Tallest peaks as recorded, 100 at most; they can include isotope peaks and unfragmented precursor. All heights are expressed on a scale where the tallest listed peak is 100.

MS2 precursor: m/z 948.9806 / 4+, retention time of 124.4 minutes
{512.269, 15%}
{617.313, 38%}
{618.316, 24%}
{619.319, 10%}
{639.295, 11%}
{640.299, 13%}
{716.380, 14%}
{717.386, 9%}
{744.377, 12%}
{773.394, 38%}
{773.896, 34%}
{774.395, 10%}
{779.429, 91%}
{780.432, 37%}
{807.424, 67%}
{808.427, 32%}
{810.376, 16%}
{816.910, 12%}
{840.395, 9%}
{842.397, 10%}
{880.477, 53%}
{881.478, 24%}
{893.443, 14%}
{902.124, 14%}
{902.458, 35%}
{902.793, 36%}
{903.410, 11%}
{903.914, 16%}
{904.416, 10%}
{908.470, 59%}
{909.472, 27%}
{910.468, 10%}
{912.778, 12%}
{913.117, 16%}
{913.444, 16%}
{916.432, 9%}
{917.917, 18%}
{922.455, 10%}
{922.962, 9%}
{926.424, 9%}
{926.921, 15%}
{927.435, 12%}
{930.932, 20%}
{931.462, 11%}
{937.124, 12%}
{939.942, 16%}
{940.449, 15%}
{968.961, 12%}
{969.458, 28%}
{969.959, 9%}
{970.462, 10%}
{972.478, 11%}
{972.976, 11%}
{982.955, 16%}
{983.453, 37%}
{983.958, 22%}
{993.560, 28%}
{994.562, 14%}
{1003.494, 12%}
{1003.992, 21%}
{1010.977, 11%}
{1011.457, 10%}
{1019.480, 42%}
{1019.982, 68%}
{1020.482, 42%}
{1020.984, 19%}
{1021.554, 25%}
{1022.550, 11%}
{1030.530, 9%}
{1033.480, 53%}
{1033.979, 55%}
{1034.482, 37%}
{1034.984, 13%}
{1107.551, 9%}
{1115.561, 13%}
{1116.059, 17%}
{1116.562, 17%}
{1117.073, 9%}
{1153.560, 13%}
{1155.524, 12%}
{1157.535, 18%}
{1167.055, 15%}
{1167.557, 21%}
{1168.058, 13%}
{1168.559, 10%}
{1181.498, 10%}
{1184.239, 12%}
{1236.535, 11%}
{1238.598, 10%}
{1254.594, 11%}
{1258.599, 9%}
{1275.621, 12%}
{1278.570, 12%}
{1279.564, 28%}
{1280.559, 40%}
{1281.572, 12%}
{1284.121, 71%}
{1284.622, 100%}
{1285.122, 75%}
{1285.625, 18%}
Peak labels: 1238.598 y10, 773.394 y13(2+), 816.910 y14(2+), 1003.494 y18(2+), 1033.480 b11, 773.896 y13(2+) M+1, 774.395 y13(2+) M+2, 1003.992 y18(2+) M+1, 1034.482 b11 M+1
Top hit: SQSVSSPSATTLTQSVLLGNTTSPPLNQSQAQMYLR (prob. 60%); anything else (prob. 40%)
Precursor neutral mass: 3791.893 Da

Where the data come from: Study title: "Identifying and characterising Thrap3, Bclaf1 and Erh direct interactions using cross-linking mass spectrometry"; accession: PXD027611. The sample was prepared from Mus musculus. Recorded for this sample: strain: mouse embryonic stem cells; material: nuclear extract; treatment: DSSO cross-linking; extract: anti-ARID1A immunoprecipitation, high-pH reversed-phase fractionated. The enzyme used for digestion was trypsin. Tandem mass spectra were obtained on Orbitrap Fusion Lumos by means of CID fragmentation.